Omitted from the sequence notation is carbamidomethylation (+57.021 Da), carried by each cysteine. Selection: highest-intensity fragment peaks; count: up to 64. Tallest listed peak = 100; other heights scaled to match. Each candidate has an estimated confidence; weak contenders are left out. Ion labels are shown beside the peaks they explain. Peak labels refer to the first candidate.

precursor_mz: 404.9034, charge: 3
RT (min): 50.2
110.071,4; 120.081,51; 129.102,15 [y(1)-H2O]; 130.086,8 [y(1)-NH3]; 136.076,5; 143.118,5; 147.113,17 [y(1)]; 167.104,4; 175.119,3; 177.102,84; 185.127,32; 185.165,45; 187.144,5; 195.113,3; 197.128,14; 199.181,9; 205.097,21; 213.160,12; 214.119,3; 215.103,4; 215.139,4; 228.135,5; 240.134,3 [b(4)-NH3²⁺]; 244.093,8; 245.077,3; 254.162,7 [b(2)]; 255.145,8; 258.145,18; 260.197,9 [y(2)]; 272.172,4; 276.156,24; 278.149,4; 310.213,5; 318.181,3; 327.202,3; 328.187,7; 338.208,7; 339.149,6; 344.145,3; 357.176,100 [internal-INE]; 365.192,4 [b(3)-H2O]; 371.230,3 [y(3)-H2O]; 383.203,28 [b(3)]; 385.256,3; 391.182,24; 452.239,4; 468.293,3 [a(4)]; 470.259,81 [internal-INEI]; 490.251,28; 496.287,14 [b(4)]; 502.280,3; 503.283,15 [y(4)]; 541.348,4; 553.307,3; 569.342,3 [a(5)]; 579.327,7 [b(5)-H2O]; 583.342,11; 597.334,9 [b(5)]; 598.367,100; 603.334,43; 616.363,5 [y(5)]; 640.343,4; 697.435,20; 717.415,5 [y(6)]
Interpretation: RPEITINEIK
Conf.: 99%
Runners-up: none in contention
Modified residues: none; Mass error: +0.8 ppm; Bond coverage: 7 of 9; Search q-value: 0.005

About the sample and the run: The peptides come from proteins digested with trypsin. The fragmentation method was HCD, and the measurements were made on Orbitrap Exploris 480.